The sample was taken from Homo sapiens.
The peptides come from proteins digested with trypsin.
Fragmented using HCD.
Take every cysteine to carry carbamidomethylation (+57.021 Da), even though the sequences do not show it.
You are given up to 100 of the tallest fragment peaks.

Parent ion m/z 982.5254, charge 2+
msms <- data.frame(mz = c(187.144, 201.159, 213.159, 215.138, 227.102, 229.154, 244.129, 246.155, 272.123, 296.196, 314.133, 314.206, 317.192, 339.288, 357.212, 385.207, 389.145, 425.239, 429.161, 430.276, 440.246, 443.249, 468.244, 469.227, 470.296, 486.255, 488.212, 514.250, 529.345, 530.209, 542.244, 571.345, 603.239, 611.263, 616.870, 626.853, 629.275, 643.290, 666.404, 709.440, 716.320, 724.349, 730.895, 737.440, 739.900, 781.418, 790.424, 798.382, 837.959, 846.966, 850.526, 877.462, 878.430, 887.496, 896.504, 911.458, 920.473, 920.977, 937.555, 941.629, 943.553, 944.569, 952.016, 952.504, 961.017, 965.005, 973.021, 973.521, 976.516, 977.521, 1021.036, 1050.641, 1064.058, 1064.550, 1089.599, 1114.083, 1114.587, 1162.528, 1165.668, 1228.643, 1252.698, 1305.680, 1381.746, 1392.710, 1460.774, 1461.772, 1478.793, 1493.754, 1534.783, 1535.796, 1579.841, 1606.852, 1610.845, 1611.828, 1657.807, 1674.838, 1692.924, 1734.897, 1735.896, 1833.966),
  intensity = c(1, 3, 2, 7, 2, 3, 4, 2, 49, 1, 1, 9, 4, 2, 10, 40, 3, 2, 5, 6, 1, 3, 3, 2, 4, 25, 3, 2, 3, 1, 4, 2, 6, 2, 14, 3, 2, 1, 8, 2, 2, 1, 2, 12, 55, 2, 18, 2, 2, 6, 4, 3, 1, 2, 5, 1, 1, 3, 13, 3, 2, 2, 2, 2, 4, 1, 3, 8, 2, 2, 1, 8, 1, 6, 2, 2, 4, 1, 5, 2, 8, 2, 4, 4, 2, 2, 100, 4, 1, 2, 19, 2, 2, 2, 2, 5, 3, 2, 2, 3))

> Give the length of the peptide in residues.
It has 18 residues.

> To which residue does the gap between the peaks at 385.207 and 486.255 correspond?
The gap amounts to 101.048; the matching residue is threonine (T) at residue mass 101.048.

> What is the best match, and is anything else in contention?
- [Carbamyl]-EVLTPESDISIAHVLAAR, 99%

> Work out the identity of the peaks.
1478.793 is y14; 739.900 is y14^2+; 272.123 is b2; 385.207 is b3; 486.255 is b4; 1579.841 is y15; 790.424 is y15^2+; 937.555 is y9; 737.440 is y7; 357.212 is a3; 314.206 is internal VLT; 973.521 is precursor-H2O^2+; 1050.641 is y10; 1252.698 is y12; 666.404 is y6; 215.138 is internal LT; 846.966 is y16^2+; 430.276 is y4; 429.161 is internal PESD; 1165.668 is y11; 896.504 is y17^2+; 850.526 is y8; 1381.746 is y13; 317.192 is y3; 244.129 is a2; 542.244 is internal PESDI; 529.345 is y5; 626.853 is y12^2+; 468.244 is b4-H2O; 1692.924 is y16; 887.496 is y17-H2O^2+; 1461.772 is y14-NH3; 837.959 is y16-H2O^2+; 1535.796 is b14 13C; 246.155 is y2; 213.159 is internal VL; 730.895 is y14-H2O^2+; 227.102 is internal PE; 1460.774 is y14-H2O; 629.275 is internal PESDIS; 781.418 is y15-H2O^2+; 314.133 is internal PES; 187.144 is internal LT-CO; 1534.783 is b14; 296.196 is internal VLT-H2O

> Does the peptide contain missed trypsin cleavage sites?
There are none.

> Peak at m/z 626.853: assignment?
Peak at m/z 626.853, assigned y12^2+: the last 12 residues (SDISIAHVLAAR), charge 2+.

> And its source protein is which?
Protein FAM98C (FAM98C, Q17RN3), residues 265 to 282.